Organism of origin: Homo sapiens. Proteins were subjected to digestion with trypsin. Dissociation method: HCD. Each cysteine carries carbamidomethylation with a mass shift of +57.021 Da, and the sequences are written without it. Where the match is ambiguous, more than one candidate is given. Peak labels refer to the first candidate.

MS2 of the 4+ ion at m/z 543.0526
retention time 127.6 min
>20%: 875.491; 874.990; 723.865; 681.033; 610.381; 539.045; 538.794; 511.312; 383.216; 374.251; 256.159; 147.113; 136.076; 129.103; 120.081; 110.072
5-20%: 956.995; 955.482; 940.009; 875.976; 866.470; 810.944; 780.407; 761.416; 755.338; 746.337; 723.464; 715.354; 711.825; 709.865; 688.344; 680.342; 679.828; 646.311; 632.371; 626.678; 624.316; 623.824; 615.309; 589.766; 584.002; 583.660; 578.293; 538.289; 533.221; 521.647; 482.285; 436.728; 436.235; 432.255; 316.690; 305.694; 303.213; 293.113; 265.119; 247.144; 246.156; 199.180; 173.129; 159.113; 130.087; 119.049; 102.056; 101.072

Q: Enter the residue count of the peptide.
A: The peptide has 18 residues.

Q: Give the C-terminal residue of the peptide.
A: Lysine, i.e. K.

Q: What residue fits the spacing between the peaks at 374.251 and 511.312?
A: The spacing of 137.061 matches histidine (H), whose residue mass is 137.059.

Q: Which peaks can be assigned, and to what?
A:
147.113 → y1 +K
303.213 → y2 +R
374.251 → y3 +A
511.312 → y4 +H
256.159 → y4(2+)
610.381 → y5 +V
305.694 → y5(2+)
723.464 → y6 +L
521.647 → y13(3+)
874.990 → y15(2+) +GE
583.660 → y15(3+)
626.678 → y16(3+) +E
681.033 → y17(3+) +Y
623.824 → b10(2+)
688.344 → b11(2+) +E
723.865 → b12(2+) +A
780.407 → b13(2+) +L
129.103 → y1-18
130.087 → y1-17
866.470 → y15-17(2+)
615.309 → b10-17(2+)
679.828 → b11-17(2+)
715.354 → b12-17(2+)
538.794 → prec-17(4+)
265.119 → internal YE-28
293.113 → internal YE
101.072 → immonium Q
102.056 → immonium E
110.072 → immonium H
136.076 → immonium Y
539.045 → prec-17(4+) M+1
875.491 → y15(2+) M+1

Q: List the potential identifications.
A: {"KYEGEIRQLEEALVHARK": "99%"}